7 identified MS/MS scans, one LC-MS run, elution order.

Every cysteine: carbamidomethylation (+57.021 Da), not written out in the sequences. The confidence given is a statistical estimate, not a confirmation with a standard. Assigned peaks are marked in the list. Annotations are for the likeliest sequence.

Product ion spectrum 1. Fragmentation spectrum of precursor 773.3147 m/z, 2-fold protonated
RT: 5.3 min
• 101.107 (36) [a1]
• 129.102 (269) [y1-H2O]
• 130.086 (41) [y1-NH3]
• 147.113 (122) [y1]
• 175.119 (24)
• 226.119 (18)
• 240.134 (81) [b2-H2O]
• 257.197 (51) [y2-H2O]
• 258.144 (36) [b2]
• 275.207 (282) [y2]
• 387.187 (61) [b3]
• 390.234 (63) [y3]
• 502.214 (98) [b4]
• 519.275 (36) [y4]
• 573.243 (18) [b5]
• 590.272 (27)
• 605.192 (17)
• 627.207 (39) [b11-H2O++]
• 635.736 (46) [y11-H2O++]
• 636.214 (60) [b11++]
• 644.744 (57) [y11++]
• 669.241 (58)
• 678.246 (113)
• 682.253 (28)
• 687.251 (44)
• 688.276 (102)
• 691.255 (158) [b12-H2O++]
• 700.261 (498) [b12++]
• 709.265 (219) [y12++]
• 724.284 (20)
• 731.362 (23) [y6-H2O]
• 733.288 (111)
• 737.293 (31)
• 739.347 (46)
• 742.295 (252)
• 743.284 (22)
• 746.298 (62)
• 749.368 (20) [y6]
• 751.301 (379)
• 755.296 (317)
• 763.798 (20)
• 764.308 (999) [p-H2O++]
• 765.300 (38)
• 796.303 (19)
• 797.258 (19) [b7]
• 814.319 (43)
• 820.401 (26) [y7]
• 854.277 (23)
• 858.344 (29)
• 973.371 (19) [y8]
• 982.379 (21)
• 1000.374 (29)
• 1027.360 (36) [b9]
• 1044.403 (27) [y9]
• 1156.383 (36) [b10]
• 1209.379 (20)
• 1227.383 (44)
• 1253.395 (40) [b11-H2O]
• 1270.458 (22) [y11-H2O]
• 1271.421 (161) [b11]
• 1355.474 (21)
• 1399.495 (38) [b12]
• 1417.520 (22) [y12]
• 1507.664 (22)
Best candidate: KEEDADATEEDKK and a calcium ion in place of two protons (+37.947 Da), position not fixed by the fragments
Confidence: 0.90
Protein: 40S ribosomal protein S8 (AXG93_4343s1180, A0A176VVF4)

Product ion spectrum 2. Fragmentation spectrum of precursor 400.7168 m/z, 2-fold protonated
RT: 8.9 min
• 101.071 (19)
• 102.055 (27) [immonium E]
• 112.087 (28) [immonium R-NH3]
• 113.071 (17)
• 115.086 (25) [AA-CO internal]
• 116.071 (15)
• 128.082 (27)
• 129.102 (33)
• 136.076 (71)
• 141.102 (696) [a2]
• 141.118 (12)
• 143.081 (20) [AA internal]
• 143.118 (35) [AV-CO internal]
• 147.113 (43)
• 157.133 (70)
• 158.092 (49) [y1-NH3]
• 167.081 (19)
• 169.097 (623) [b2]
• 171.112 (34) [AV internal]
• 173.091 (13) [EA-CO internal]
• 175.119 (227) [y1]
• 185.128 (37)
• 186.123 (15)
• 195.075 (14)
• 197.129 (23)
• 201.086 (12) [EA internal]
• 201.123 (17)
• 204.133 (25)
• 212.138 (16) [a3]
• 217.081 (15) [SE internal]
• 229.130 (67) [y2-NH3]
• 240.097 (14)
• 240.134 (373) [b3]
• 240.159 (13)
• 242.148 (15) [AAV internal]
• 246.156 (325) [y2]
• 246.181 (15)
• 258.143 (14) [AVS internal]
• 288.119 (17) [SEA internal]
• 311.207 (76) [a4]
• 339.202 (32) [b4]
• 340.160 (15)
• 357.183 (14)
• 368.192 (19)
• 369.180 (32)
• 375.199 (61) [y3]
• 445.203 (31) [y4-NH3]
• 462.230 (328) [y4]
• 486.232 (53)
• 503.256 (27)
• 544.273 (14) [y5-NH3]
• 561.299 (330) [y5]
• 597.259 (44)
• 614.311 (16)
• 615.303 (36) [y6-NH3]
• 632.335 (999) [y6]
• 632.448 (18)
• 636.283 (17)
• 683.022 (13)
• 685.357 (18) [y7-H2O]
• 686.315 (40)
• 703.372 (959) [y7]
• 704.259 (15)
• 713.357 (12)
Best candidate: PAAVSEAR
Confidence: 0.99
Mods: none | Intensity explained: 87%

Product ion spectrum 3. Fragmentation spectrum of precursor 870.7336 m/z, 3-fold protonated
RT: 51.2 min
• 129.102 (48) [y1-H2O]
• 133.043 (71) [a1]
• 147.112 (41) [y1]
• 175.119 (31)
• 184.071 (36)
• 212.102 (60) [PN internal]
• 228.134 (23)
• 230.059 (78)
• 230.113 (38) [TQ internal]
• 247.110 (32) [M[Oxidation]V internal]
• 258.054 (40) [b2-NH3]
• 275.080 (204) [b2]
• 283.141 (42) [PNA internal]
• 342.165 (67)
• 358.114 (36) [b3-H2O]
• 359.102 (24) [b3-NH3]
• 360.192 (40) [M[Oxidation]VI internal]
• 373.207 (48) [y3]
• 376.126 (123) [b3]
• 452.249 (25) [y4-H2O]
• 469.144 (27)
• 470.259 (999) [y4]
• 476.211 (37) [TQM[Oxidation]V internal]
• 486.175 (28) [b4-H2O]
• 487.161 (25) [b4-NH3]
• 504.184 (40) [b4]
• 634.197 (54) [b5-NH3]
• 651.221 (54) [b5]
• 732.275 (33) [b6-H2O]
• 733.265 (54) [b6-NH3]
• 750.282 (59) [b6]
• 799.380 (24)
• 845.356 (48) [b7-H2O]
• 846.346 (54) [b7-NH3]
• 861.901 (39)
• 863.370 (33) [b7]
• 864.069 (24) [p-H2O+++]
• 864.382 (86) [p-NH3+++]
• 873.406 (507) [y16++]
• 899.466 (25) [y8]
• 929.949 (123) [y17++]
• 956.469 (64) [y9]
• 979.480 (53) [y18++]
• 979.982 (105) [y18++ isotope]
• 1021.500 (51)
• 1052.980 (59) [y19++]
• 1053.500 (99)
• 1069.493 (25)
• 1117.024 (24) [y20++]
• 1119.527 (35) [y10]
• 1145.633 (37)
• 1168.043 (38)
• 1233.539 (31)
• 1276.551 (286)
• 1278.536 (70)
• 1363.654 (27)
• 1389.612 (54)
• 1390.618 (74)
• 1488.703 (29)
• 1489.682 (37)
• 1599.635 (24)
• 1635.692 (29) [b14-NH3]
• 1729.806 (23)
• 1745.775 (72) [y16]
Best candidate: CNTQM[Oxidation]VIPNATENYGASRDPPEK at M+2
Confidence: 0.99
Mods: oxidation on M5 | Intensity explained: 75% | Protein: E1 ubiquitin-activating enzyme (AXG93_421s1070, A0A176VKI0)

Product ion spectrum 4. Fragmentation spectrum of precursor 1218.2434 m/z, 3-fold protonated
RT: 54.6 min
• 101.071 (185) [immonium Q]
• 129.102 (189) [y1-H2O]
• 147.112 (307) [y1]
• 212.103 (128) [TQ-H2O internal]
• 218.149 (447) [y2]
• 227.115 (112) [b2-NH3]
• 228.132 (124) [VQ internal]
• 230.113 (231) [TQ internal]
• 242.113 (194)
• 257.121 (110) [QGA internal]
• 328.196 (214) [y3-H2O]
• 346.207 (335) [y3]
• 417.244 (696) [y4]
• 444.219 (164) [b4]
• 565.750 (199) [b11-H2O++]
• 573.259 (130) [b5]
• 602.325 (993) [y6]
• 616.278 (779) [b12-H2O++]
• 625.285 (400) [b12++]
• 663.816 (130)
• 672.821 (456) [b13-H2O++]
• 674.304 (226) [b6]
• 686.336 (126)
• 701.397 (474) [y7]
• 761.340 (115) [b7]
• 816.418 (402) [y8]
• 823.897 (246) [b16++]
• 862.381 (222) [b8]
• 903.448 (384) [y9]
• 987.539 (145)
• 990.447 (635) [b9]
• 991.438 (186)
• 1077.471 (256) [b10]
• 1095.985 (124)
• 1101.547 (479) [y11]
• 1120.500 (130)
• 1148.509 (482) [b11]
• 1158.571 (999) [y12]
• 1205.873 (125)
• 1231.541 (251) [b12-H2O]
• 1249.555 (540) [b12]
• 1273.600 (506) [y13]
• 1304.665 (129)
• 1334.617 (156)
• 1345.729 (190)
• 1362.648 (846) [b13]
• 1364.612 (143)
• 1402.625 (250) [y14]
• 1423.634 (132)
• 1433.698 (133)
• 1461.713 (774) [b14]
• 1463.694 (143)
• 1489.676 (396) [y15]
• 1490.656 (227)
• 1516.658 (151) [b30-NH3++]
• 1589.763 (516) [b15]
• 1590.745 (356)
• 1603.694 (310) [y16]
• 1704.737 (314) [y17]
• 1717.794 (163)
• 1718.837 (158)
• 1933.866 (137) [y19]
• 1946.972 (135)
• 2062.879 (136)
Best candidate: SRAEETSTQSATIVQGATQTNSEDGPTSDVGQAQAK at M+2
Confidence: 0.98
Mods: none | Intensity explained: 83%

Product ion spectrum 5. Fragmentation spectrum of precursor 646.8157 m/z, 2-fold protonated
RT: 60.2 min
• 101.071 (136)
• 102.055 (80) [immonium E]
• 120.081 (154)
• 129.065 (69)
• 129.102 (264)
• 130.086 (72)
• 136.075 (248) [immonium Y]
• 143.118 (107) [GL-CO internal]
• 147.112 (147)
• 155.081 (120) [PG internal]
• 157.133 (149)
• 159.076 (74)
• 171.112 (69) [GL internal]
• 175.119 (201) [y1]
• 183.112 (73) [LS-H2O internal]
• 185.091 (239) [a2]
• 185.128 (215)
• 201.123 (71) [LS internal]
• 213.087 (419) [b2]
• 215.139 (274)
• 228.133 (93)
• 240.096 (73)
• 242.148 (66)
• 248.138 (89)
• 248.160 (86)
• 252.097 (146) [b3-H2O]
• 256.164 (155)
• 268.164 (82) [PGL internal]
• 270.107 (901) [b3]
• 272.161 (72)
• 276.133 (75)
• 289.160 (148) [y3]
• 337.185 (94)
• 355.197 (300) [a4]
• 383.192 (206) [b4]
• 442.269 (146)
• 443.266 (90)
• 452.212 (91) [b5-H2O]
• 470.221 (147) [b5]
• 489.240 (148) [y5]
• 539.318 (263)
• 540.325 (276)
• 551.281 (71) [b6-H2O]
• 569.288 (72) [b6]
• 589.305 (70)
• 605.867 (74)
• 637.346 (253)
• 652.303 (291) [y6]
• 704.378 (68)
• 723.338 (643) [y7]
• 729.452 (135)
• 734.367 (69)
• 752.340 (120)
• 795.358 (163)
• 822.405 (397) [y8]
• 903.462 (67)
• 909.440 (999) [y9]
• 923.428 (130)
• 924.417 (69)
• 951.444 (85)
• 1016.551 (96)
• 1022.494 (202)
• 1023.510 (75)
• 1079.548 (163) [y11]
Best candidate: DPGLSVAYAEGGR at M+1
Confidence: 0.90
Mods: none | Intensity explained: 57%

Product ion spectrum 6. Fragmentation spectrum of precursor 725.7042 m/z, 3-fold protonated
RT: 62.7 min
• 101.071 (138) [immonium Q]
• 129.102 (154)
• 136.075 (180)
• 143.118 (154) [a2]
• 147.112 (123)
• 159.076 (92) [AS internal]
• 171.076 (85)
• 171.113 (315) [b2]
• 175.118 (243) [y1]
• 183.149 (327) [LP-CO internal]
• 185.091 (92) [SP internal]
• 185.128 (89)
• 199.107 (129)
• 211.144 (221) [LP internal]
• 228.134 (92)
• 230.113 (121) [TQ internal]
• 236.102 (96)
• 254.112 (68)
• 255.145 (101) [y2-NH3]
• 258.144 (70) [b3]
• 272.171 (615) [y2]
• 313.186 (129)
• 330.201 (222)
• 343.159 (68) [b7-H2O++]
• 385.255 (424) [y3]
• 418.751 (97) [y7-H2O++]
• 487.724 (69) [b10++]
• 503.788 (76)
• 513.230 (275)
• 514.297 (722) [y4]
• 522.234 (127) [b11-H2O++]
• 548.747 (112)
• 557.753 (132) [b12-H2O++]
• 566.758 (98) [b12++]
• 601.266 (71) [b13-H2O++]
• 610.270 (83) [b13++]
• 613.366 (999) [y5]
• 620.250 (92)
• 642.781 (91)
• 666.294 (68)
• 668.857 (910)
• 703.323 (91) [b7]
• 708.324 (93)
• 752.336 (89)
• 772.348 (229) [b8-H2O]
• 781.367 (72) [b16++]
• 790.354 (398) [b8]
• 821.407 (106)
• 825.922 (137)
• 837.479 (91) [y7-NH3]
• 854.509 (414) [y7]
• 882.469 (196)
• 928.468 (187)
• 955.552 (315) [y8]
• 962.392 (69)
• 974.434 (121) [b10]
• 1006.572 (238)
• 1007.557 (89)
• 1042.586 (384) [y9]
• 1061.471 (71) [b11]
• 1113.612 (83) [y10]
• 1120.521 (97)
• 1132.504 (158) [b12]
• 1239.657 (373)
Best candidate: VASKDDSSPSSASTQLVELPR at M+1
Confidence: 0.99
Mods: none | Intensity explained: 63%

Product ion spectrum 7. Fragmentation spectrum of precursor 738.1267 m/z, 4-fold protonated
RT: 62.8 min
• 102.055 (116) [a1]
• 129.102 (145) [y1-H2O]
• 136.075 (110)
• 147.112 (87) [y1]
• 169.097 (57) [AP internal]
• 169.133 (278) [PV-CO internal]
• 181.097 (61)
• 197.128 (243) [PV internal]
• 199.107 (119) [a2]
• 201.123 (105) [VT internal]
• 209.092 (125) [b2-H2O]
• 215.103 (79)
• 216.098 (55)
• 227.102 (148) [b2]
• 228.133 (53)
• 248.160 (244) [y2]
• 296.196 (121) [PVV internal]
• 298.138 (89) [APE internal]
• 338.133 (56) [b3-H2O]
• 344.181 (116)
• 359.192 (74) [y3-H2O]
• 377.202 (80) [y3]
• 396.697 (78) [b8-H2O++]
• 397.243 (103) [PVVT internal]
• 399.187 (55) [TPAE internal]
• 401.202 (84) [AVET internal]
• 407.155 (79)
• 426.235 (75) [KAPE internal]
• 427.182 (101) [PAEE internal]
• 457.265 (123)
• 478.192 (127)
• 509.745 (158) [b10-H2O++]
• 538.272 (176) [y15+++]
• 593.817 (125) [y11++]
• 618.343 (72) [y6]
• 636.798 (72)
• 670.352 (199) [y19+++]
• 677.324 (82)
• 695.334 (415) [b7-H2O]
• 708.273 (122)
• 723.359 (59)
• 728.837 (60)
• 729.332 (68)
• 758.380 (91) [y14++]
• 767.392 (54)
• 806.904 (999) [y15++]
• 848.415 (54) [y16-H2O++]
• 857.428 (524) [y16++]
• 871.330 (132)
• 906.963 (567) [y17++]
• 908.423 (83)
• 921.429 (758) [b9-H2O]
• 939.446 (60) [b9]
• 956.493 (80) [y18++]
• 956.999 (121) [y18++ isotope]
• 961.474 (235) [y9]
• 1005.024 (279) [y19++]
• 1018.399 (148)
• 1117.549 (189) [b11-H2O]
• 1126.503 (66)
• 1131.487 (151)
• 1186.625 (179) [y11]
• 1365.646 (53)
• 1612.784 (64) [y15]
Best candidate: EPESAKAPEPVVTPAEEPKDEVAAVETK at M+2
Confidence: 0.90
Mods: none | Intensity explained: 80% | Protein: CRAL-TRIO domain-containing protein (AXG93_725s1210, A0A176WGG7)

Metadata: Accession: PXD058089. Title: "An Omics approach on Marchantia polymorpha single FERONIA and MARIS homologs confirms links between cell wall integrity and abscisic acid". The sample was sourced from Marchantia polymorpha. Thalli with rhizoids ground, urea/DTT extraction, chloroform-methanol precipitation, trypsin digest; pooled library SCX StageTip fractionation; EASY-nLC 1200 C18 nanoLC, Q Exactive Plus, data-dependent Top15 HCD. The proteins had been digested by trypsin. The peptide ions were fragmented by HCD; the mass spectrometer was Q Exactive Plus.